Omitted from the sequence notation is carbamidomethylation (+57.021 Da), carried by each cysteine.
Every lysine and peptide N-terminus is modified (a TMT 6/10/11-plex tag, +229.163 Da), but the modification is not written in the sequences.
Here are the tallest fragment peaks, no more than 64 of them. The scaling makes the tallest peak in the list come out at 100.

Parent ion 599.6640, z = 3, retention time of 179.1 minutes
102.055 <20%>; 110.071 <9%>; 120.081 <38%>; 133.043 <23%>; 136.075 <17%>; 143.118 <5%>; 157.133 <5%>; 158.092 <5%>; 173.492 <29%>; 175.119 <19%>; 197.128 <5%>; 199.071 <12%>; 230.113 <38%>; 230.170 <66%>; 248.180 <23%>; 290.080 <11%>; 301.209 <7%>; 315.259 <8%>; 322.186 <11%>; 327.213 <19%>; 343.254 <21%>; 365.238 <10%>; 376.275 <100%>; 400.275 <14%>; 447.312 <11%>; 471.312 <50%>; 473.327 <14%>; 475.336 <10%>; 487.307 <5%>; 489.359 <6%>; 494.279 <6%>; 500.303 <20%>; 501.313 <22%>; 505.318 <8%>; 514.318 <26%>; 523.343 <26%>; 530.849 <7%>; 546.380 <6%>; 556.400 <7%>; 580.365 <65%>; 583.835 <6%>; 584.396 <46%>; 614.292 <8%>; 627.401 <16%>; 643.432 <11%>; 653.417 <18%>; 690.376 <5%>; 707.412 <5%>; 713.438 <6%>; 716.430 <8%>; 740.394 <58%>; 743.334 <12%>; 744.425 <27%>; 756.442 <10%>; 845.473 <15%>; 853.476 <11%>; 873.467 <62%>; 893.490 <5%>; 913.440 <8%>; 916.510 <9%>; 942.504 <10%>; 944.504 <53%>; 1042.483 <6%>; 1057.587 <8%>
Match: IQLCEALCGFK 99%
Molecular formula: C74[13C]8H135N17[15N]2O21S2; Precursor mass error: -1.6 ppm; Bonds covered: 10 of 10; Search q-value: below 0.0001; Order not shown by the fragments: none
Annotation: 102.06 [Imm-E], 120.08 [Imm-F], 133.04 [Imm-C(cam)], 230.17 [intact tag], 290.08 [int CE], 315.26 [a1], 343.25 [b1], 376.28 [y1], 471.31 [b2], 523.34 [y2], 556.40 [a3], 580.37 [y3], 584.40 [b3], 716.43 [a4], 740.39 [y4], 744.43 [b4], 845.47 [a5], 853.48 [y5], 873.47 [b5], 916.51 [a6], 944.50 [b6], 1057.59 [b7]

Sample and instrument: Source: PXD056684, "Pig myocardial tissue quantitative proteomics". The sample originates from Sus scrofa domesticus. Sample details: strain: Large White; material: myocardial tissue. Enzyme used for proteolysis: trypsin. Data were collected with HCD fragmentation on Orbitrap Fusion.